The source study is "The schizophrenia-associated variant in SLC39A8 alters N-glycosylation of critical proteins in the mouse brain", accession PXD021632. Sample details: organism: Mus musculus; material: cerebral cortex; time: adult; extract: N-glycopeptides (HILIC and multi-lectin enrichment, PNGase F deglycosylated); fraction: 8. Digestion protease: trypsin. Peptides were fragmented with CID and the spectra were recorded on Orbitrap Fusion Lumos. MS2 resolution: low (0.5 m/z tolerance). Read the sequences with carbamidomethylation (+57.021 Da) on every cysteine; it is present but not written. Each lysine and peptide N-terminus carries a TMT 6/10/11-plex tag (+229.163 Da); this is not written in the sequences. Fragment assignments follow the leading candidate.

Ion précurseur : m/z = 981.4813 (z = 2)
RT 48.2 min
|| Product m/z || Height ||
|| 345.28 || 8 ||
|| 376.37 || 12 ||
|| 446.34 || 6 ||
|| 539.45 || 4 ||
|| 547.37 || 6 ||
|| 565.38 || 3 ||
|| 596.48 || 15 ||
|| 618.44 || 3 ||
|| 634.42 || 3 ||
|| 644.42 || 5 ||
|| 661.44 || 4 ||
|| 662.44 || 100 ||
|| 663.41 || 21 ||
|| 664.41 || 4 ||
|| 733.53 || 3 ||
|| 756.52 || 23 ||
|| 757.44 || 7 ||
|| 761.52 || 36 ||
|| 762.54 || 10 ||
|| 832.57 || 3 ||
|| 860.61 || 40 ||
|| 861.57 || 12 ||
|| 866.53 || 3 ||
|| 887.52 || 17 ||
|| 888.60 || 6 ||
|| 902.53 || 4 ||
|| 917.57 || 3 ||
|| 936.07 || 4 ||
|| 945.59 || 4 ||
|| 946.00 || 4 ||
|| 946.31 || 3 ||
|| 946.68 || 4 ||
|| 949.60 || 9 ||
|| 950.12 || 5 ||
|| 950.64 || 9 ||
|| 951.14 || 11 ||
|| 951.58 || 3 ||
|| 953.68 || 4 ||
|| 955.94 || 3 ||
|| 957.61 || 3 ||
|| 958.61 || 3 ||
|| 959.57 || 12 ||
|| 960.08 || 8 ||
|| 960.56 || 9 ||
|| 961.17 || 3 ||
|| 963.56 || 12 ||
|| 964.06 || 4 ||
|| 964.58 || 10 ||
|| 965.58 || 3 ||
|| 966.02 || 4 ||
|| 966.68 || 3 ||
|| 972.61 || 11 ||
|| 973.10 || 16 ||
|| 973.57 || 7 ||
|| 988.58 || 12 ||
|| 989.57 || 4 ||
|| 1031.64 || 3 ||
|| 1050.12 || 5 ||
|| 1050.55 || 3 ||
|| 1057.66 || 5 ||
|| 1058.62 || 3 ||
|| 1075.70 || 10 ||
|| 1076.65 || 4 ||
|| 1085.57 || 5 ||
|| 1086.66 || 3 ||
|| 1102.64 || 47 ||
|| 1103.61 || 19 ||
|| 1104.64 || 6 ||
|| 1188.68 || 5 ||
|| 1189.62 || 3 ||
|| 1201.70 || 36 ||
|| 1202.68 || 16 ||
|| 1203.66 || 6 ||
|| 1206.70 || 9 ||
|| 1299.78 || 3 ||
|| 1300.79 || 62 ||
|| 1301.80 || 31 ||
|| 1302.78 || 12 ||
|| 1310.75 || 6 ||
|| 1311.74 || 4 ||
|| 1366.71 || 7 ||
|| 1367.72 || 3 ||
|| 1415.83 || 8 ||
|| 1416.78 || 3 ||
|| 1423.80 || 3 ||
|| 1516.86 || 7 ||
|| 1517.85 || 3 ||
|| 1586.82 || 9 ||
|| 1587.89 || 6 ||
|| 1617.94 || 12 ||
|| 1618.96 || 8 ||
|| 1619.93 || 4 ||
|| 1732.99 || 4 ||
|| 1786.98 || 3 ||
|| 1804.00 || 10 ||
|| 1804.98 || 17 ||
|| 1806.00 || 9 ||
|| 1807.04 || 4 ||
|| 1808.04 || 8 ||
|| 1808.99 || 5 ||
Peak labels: 376.37 = y1 | 539.45 = y2 | 596.48 = y3 | 756.52 = y4 | 887.52 = y5 | 988.58 = y6 | 1102.64 = y7 | 1201.70 = y8 | 1300.79 = y9 | 1415.83 = y10 | 1516.86 = y11 | 1617.94 = y12 | 345.28 = b1 | 446.34 = b2 | 547.37 = b3 | 662.44 = b4 | 761.52 = b5 | 860.61 = b6 | 1075.70 = b8 | 1206.70 = b9 | 1366.71 = b10 | 1423.80 = b11 | 1586.82 = b12 | 1085.57 = y7-NH3 | 644.42 = b4-H2O | 957.61 = b7-NH3 | 1057.66 = b8-H2O | 1188.68 = b9-H2O | 634.42 = a4 | 733.53 = a5 | 832.57 = a6 | 972.61 = prec-H2O++ | 663.41 = b4 isotope | 757.44 = y4 isotope | 762.54 = b5 isotope | 861.57 = b6 isotope | 888.60 = y5 isotope | 989.57 = y6 isotope | 1076.65 = b8 isotope | 1086.66 = y7-NH3 isotope | 1103.61 = y7 isotope | 1202.68 = y8 isotope | 1301.80 = y9 isotope | 1367.72 = b10 isotope | 1416.78 = y10 isotope | 1517.85 = y11 isotope | 1587.89 = b12 isotope | 1618.96 = y12 isotope
Best match: N(deam)TTDVVNTMCGYK
Confidence in the match: 0.99
Modified residues: deamidation on N1
Molecular formula: C77[13C]8H138N18[15N]2O28S2
Mass error: -8.1 ppm
Share of listed intensity explained: 70%
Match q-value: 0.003
Order not fixed by the main ion series: none